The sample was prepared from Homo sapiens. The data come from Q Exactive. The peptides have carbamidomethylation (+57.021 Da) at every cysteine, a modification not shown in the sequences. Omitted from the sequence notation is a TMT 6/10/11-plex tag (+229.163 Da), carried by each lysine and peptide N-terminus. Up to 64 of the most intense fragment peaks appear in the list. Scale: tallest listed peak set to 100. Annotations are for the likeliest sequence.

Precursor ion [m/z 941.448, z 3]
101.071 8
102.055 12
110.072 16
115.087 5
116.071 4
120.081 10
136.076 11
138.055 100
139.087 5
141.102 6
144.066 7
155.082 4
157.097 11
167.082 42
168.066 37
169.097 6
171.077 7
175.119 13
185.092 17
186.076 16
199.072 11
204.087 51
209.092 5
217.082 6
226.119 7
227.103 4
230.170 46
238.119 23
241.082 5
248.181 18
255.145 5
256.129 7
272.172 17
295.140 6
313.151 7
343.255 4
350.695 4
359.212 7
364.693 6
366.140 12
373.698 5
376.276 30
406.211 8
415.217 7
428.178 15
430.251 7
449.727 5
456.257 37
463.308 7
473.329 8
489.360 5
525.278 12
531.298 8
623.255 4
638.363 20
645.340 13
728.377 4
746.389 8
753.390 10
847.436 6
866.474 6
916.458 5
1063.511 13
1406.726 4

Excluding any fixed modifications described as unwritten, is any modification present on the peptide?
Yes. To be listed: phosphorylation on S20.

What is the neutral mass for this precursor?
2821.322 Da, calculated as (m/z − 1.00728) × 3.

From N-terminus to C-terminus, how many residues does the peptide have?
The peptide has 24 residues.

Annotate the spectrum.
175.119 = y(1)+; 272.172 = y(2)+; 456.257 = y(4)+; 623.255 = y(5)+; 359.212 = b(1)+; 430.251 = b(2)+; 531.298 = b(3)+; 645.340 = b(4)+; 746.389 = b(5)+; 847.436 = b(6)+; 1063.511 = b(8)+; 255.145 = y(2)-NH3+; 525.278 = y(5)-H3PO4+; 638.363 = y(6)-H3PO4+; 753.390 = y(7)-H3PO4+; 866.474 = y(8)-H3PO4+; 1406.726 = y(13)-H3PO4+; 728.377 = b(5)-H2O+; 916.458 = b(7)-H2O+; 238.119 = int PSA-H2O; 256.129 = int PSA; 295.140 = int PSQ-H2O; 313.151 = int PSQ; 428.178 = int PSQD; 101.071 = immonium Q; 102.055 = immonium E; 230.170 = tag ion

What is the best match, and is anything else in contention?
#1 EATNTTSEPSAPSQDLLDLS[Phospho]PSPR - 98%

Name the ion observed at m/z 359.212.
Peak m/z 359.212 -> b(1)+: the first residue (E), charge 1+.